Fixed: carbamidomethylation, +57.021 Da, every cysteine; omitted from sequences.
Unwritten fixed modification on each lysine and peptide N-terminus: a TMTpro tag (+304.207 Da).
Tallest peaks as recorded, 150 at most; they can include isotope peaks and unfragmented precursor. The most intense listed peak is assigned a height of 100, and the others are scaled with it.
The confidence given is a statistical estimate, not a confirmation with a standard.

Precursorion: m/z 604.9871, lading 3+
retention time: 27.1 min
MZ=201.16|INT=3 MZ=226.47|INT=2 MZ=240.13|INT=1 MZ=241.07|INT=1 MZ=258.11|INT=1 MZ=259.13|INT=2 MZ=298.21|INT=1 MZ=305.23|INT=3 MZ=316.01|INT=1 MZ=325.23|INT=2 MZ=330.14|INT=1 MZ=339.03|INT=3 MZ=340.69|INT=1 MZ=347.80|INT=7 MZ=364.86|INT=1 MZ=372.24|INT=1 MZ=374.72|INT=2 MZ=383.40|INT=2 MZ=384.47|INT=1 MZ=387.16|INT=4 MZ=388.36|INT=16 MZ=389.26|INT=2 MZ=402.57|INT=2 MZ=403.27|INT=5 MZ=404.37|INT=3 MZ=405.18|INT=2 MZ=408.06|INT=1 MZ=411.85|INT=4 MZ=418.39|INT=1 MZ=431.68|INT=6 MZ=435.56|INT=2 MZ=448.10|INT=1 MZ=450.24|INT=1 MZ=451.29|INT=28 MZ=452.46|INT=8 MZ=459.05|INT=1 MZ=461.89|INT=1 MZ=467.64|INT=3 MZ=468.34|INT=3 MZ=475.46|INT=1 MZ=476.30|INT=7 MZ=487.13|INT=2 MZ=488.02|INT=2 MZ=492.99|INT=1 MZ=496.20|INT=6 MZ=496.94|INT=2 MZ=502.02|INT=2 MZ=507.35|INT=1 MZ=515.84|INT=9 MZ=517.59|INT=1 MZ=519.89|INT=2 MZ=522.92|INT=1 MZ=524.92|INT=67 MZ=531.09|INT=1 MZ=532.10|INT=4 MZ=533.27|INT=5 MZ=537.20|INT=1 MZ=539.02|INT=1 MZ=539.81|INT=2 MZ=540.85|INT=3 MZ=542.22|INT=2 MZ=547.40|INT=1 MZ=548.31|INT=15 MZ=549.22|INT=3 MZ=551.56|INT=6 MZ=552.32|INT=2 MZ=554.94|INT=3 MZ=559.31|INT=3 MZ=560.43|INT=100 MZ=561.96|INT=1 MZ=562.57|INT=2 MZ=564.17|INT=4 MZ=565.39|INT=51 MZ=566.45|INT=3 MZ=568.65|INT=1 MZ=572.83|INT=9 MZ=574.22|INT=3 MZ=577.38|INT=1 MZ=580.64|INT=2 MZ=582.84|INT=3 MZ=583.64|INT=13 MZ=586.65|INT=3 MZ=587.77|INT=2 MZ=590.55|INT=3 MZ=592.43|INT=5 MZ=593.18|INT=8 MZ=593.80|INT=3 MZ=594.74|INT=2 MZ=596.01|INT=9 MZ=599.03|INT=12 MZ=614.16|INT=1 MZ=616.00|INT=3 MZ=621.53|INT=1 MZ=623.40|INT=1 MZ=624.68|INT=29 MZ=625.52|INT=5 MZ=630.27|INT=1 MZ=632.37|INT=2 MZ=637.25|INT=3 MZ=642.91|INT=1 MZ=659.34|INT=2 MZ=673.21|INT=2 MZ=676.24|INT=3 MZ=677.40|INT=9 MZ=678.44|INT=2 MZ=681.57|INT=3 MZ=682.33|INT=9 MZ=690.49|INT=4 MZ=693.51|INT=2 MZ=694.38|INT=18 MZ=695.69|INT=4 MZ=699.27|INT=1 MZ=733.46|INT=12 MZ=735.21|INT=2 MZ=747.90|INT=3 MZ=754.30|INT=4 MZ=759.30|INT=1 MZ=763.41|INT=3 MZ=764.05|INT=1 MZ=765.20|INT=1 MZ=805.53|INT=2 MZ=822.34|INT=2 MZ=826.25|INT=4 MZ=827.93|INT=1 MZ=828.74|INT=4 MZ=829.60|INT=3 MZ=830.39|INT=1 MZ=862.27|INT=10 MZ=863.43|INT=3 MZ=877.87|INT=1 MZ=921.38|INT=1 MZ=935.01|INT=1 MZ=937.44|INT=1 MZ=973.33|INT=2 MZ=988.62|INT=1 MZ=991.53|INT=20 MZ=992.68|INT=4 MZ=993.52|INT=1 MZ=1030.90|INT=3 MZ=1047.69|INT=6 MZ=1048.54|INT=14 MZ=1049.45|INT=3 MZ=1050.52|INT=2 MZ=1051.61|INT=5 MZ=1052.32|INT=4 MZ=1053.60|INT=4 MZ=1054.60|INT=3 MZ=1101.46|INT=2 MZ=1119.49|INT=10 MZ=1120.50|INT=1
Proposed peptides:
- VEAEEEGAENK, 99%
Modified residues: only the fixed ones; Formula: C64[13C]14H127N15[15N]4O29; Calculated monoisotopic mass: 1811.9398 Da; Share of listed intensity explained: 56%; Bonds covered: 8 of 10; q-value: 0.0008; Protein's organism: Mus musculus; Residues the ladder does not order: V1-E2, A3-E4
Ions assigned: b8 2+ (560.43); b7 2+ (524.92); y2 (565.39); b9 2+ (624.68); y1 (451.29); b6 (991.53); y3 (694.38); y2-NH3 (548.31); b7 (1048.54); b4 (733.46); parent-H2O 3+ (599.03); b8 (1119.49); y3-NH3 (677.40); b7-H2O 2+ (515.84); y1 isotope (452.46); y6 2+ (476.30); b2 (533.27); b6 isotope (992.68); y5 2+ (411.85); b7 isotope (1049.45); y2 isotope (566.45); y2-NH3 isotope (549.22); y7 2+ (540.85); y3-NH3 isotope (678.44); b8 isotope (1120.50)

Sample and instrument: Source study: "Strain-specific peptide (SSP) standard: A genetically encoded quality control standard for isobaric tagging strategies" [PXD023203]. In terms of species, the sample is from Mus musculus. Conditions of this sample: material: liver; mixed channels: liver from 8 mouse strains (129S1/SvImJ, A/J, C57BL/6J, CAST/EiJ, NOD/ShiLtJ, NZO/HlLtJ, PWK/PhJ, WSB/EiJ). The digestion used trypsin. Fragmentation was carried out by CID, with Orbitrap Eclipse as the instrument. MS2 resolution: low (0.5 m/z tolerance).